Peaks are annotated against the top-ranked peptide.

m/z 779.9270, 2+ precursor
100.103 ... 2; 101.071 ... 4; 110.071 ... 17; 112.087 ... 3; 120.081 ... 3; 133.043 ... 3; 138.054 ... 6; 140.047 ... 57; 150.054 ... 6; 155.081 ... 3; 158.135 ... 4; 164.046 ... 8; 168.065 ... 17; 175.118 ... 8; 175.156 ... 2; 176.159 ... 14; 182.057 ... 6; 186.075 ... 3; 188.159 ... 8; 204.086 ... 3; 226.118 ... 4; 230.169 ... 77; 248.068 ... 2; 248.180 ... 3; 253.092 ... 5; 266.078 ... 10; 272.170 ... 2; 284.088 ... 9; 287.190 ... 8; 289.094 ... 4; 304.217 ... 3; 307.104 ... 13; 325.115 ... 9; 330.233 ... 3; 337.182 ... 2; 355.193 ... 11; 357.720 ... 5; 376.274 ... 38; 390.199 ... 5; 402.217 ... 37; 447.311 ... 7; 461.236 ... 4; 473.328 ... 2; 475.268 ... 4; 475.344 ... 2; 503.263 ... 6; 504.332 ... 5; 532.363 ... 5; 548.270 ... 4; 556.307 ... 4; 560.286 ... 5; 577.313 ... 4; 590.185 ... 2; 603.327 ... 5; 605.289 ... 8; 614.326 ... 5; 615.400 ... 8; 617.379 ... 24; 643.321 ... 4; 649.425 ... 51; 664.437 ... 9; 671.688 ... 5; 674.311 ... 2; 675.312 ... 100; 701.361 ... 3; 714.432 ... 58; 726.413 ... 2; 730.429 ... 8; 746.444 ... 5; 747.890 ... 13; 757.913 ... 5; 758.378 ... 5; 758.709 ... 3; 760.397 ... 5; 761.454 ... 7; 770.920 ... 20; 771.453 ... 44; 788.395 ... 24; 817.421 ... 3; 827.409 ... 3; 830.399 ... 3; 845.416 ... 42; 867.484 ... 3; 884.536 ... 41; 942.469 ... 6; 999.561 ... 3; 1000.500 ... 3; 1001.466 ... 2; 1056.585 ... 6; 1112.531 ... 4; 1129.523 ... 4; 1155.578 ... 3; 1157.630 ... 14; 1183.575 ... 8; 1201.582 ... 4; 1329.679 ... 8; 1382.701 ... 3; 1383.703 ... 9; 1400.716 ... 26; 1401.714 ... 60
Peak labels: 376.27 y1 +K(tmt), 447.31 y2 +A, 504.33 y3 +G, 617.38 y4 +P(ox), 714.43 y5 +P, 771.45 y6 +G, 884.54 y7 +L, 999.56 y8 +D, 1056.59 y9 +G, 1157.63 y10 +T, 287.19 b1 +(tmt)-G, 402.22 b2 +D, 503.26 b3 +T, 560.29 b4 +G, 675.31 b5 +D, 788.40 b6 +L, 845.42 b7 +G, 942.47 b8 +P, 1112.53 b10 +P(ox)G, 1183.58 b11 +A, 827.41 b7-18, 475.27 a3, 760.40 a6, 817.42 a7, 1155.58 a11, 770.92 precursor-18^2+, 155.08 int. GP, 230.17 intact tag
Proposed sequence: (tmt)-GDTGDLGPP(ox)GAK(tmt)
ID confidence: 90%
Formula: C61[13C]8H113N15[15N]2O23; Theoretical neutral mass: 1557.8404 Da; Backbone bonds with an ion: 11 of 11; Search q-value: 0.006; Neutral mass: 1557.839 Da

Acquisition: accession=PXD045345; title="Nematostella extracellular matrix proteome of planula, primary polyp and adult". Taxon: Nematostella vectensis. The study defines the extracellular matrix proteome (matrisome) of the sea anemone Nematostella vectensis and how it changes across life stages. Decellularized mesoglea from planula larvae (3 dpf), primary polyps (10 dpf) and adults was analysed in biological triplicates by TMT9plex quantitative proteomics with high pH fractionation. Recorded for this sample: material: decellularized mesoglea (extracellular matrix). The digest was prepared with trypsin. Run on Q Exactive.